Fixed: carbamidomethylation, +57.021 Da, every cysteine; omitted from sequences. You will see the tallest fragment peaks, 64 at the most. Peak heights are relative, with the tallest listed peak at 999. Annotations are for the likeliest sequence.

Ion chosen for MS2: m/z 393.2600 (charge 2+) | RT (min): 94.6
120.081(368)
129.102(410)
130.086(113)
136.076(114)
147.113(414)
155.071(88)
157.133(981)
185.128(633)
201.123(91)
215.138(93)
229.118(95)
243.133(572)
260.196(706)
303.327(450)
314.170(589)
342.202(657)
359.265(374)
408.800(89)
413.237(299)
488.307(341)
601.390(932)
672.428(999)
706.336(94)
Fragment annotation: 147.113 y1; 260.196 y2; 359.265 y3; 488.307 y4; 601.390 y5; 672.428 y6; 185.128 b2; 129.102 y1-H2O; 130.086 y1-NH3; 157.133 a2; 201.123 EV-CO internal; 215.138 IE-CO internal; 229.118 EV internal; 243.133 IE internal; 314.170 AIE internal; 342.202 IEV internal; 413.237 AIEV internal
Best hit: LAIEVLK
Match probability: 99%
Chemical formula: C37H68N8O10 | Calculated monoisotopic mass: 784.5058 Da | Mass error: -0.5 ppm | Share of listed intensity explained: 87% | Bond coverage: 6 of 6 | Precursor neutral mass: 784.505 Da | Order not shown by the fragments: none

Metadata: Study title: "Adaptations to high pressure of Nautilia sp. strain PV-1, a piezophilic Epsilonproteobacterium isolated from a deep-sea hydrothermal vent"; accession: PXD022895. Taxon: Nautilia sp. PV-1. Recorded for this sample: strain: PV-1; material: cells; genome: NZ_CP026530. Digestion was done with trypsin. Measurements were performed with Q Exactive HF as the instrument.